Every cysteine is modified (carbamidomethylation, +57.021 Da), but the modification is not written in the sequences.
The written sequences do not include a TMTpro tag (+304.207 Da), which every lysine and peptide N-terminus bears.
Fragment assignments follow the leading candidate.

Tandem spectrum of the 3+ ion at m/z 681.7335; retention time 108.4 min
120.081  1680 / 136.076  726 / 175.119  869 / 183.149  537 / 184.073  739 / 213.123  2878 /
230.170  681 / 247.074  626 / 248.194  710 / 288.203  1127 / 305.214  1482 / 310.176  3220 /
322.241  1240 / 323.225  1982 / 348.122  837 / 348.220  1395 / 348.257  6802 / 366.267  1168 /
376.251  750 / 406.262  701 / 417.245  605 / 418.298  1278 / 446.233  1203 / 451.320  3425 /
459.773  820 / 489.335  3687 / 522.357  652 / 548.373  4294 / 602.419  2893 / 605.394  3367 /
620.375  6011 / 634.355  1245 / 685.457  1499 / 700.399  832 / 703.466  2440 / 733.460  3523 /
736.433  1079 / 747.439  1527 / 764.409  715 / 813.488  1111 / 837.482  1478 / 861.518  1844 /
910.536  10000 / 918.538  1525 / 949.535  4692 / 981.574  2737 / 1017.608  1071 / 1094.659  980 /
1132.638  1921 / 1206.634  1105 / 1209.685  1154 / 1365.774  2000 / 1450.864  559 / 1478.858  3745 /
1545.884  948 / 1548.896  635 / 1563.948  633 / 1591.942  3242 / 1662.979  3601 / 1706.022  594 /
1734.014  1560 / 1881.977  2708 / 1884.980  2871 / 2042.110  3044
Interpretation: no confident match
Neutral mass: 2042.179 Da

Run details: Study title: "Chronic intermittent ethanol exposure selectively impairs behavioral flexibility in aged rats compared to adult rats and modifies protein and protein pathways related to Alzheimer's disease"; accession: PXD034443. In terms of species, the sample is from Rattus norvegicus. Conditions of this sample: material: hippocampus; time: aged (70 weeks old at start); tmt mix: ethanol gavage and water gavage rats; fraction: 21. Protease: trypsin. The instrument was Q Exactive HF.